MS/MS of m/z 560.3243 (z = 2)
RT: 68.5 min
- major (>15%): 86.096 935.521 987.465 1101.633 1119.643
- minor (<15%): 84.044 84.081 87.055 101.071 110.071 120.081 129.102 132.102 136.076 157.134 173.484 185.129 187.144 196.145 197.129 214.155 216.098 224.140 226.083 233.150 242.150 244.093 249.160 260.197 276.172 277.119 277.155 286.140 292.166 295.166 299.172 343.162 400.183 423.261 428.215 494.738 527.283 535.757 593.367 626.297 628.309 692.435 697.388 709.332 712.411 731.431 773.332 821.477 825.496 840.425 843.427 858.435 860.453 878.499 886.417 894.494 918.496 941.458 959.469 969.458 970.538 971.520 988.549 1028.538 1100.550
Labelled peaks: imm(E-18) at 84.04; imm(K-17) at 84.08; imm(L/I) at 86.10; imm(N) at 87.06; y1 at 132.10; imm(Y) at 136.08; a2 at 157.13; b2 at 185.13; y2 at 260.20; int. EVG at 286.14; b3 at 299.17; int. NEV at 343.16; int. NEVG at 400.18; y3 at 423.26; b4 at 428.22; b5 at 527.28; y5 at 593.37; y6 at 692.44; b7 at 697.39; y7 at 821.48; b8-17 at 843.43; b8 at 860.45; y8-17 at 918.50; y8 at 935.52; b9-18 at 970.54; b9-17 at 971.52; b9 at 988.55; p at 1119.64
Possible identities: {"ALNEVGIYKL": "99%"}
Modified residues: none | Molecular formula: C52H86N12O15 | Precursor error: +0.4 ppm | Backbone bonds with an ion: 7 of 9 | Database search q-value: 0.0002 | Neutral mass: 1118.634 Da | Stretches of unproven order: A1-L2, G6-I7

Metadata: The sample was prepared from Homo sapiens. The sample: run type: fraction series; strain: SK-N-MC expressing HLA-A*02:01; material: cells; health: Ewing sarcoma; treatment: untreated; extract: HLA class I peptides (bb7.2 immunoprecipitation); fraction: 4. Which protease was used? None; the peptides were measured undigested. Instrument of acquisition: Orbitrap Fusion.